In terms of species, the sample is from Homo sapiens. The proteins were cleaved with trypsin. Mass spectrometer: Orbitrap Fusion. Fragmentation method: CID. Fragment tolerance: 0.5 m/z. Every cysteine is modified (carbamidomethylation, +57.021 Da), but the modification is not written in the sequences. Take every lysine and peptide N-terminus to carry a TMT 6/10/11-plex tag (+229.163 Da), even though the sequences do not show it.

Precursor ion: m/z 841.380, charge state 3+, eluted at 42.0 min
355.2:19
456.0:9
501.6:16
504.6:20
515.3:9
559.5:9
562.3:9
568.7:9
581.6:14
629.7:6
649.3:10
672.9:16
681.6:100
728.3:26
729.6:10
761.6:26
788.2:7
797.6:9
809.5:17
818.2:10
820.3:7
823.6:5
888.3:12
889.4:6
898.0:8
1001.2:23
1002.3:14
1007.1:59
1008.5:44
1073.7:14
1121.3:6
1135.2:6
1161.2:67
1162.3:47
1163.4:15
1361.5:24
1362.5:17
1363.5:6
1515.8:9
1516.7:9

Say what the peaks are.
mz,ion
562.3,y(5)
649.3,y(6)
1007.1,y(9)
504.6,y(9)++
1135.2,y(10)
568.7,y(10)++
1361.5,y(12)
681.6,y(12)++
761.6,y(13)++
818.2,y(14)++
898.0,y(15)++
728.3,b(5)
888.3,b(6)
1001.2,b(7)
1161.2,b(8)
629.7,b(9)++
1515.8,b(11)
1073.7,b(17)++
559.5,y(10)-H2O++ or y(10)-NH3++
889.4,b(6) isotope
1002.3,b(7) isotope
1162.3,b(8) isotope
1362.5,y(12) isotope
1516.7,b(11) isotope

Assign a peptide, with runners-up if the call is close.
- NPSTVCLCPEQPTCSNADSR (0.99)

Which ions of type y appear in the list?
y5, y6, y9, y10, y12, y13, y14 and y15.